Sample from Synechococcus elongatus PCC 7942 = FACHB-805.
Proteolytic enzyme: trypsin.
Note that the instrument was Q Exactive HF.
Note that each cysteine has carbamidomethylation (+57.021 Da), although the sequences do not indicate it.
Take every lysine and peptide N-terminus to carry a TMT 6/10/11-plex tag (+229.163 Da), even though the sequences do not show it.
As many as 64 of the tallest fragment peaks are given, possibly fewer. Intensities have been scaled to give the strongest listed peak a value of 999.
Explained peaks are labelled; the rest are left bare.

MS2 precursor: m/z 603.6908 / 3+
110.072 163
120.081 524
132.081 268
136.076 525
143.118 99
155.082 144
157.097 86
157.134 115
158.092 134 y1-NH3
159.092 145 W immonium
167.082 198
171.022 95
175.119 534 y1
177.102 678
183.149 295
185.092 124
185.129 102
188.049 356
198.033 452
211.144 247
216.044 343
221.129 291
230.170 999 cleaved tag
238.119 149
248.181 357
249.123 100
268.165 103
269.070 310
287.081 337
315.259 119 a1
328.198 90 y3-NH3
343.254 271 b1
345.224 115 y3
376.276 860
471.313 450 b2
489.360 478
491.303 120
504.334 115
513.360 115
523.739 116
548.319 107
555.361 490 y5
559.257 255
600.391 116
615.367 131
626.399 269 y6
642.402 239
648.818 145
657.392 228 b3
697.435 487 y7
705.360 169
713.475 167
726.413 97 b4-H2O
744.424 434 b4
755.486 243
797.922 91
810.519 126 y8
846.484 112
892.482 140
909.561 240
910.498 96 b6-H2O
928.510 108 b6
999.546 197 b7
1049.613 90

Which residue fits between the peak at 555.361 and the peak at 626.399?
The distance between the peaks is 71.038, which fits the residue mass of alanine (A), 71.037.

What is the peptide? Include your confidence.
IQWSPSAIAAPILGR [firm, 99%]

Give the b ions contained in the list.
b1, b2, b3, b4, b6 and b7.

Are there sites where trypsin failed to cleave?
There are none.

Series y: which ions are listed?
y1, y3, y5, y6, y7 and y8.